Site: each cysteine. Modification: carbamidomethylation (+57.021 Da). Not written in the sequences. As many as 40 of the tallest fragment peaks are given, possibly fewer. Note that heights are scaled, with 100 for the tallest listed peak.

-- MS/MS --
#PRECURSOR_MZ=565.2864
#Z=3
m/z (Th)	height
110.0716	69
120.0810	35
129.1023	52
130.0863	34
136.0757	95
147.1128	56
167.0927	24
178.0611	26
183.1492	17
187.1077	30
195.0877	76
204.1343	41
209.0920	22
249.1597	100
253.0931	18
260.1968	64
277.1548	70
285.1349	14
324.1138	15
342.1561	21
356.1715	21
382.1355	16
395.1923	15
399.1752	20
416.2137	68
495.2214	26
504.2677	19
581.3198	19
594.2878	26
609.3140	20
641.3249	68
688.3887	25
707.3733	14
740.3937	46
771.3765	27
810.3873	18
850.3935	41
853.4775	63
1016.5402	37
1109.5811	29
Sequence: GHFGPINSLAFHPDGK
P(correct): 0.99
Mods: none
Calculated monoisotopic mass: 1692.8372 Da
Precursor mass error: +0.1 ppm
Share of listed intensity explained: 42%
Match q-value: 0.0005
Precursor neutral mass: 1692.837 Da
Fragment annotation:
ion	m/z
imm. H	110.0716
imm. F	120.0810
y(1)-H2O	129.1023
y(1)-NH3	130.0863
y(1)	147.1128
a(2)	167.0927
y(2)-NH3	187.1077
b(2)	195.0877
y(2)	204.1343
b(3)	342.1561
int(AFH)	356.1715
b(4)	399.1752
y(4)	416.2137
a(6)	581.3198
b(6)	609.3140
y(7)	771.3765
b(8)	810.3873

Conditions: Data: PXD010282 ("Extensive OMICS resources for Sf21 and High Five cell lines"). Species listed for the study: Spodoptera frugiperda and Trichoplusia ni. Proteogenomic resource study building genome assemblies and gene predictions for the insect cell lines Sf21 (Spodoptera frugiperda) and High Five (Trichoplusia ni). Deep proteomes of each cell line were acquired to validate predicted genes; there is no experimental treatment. Sample details: strain: Sf21; material: cells; extract: tryptic peptides, high pH reversed-phase prefractionated; method: MaxQuant Andromeda peak list, HCD FTMS. Proteolysis was carried out with trypsin. Fragment peaks have been charge-reduced to 1+ wherever their charge could be determined.